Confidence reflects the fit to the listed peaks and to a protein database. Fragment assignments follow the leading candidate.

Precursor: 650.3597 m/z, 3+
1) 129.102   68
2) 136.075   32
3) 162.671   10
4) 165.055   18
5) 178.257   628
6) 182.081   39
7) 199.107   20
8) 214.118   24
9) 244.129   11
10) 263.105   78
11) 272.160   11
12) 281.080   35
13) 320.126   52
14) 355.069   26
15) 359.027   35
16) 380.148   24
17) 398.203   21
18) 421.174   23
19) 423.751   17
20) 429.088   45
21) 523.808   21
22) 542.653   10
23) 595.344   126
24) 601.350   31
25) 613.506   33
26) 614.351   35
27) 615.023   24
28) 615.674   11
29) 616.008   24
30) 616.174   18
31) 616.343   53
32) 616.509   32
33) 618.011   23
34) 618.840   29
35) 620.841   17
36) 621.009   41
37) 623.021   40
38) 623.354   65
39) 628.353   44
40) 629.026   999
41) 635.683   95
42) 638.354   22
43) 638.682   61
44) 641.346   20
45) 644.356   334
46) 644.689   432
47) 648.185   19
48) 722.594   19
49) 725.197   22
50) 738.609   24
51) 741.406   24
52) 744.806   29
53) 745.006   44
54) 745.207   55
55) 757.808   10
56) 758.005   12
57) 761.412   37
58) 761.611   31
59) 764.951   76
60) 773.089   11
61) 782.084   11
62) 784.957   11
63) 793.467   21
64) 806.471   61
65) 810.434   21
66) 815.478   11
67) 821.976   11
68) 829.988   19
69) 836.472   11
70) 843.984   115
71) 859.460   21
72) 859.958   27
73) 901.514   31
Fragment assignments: [(263.105, "y2"), (320.126, "y3"), (421.174, "y4"), (272.160, "b3"), (423.751, "b7^2"), (523.808, "b9^2"), (764.951, "b13^2"), (815.478, "b14^2"), (843.984, "b15^2"), (199.107, "y2-64"), (859.460, "y15-17^2"), (806.471, "b14-18^2"), (629.026, "p-64^3"), (644.356, "p-18^3"), (644.689, "p-17^3"), (136.075, "imm Y"), (859.958, "y15-17^2 M+1")]
Possible sequences: {"LTGYRVRVTPKEKTGPM(+15.99)": 0.90}
Formula: C85H145N25O25S | Precursor error: +0.4 ppm | Bond coverage: 6 of 16 | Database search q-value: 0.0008 | Source protein: Fibronectin (FN1, P02751) | Neutral mass: 1948.057 Da | Residues the ladder does not order: L1-G3, Y4-R7, V8-T9, P10-K13, P16-M17

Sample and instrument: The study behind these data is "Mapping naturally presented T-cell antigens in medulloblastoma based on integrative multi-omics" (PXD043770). Organism of origin: Homo sapiens. Sample conditions: material: brain tumor tissue; clinical group: medulloblastoma; extract: HLA class II immunoprecipitation (Tü39 and L243). The workflow contained no protease digestion step. Instrument: Orbitrap Fusion Lumos; fragmentation: HCD.